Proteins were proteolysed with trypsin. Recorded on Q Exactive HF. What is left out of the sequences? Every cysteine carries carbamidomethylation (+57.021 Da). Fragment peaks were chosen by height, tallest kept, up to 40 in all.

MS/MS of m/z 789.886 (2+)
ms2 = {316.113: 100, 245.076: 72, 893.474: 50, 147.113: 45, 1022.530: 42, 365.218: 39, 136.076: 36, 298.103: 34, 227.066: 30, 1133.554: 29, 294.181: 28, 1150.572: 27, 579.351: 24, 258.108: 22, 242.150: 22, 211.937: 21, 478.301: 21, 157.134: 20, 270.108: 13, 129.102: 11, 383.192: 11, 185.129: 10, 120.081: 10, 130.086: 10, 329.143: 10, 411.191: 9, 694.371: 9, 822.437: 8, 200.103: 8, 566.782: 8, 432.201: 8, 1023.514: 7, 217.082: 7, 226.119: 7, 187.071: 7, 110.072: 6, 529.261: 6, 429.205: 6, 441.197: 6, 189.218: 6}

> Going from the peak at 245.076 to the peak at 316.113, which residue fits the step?
The spacing comes out at 71.037. That corresponds to alanine (A), residue mass 71.037.

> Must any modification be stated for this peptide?
No, nothing to report.

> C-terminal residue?
Lysine, i.e. K.

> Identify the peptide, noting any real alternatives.
EDALQEAQDTLAFK 99%

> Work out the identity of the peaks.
{"immonium F": 120.081, "y1-H2O": 129.102, "y1-NH3": 130.086, "y1": 147.113, "internal-AL-CO": 157.134, "internal-AL": 185.129, "internal-DA": 187.071, "internal-AQ": 200.103, "a2": 217.082, "b2-H2O": 227.066, "internal-LQ": 242.150, "b2": 245.076, "internal-QE": 258.108, "y2": 294.181, "b3-H2O": 298.103, "b3": 316.113, "internal-QEA": 329.143, "y3": 365.218, "b4-H2O": 411.191, "y4": 478.301, "y10-H2O++": 566.782, "y5": 579.351, "y6": 694.371, "y7": 822.437, "y8": 893.474, "y10-NH3": 1133.554, "y10": 1150.572}

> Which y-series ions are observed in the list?
y1, y2, y3, y4, y5, y6, y7, y8 and y10.

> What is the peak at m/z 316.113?
What appears at m/z 316.113 is b3, namely the first 3 residues (EDA), charge 1+.

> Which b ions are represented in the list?
b2 and b3.

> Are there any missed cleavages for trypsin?
Count: 0.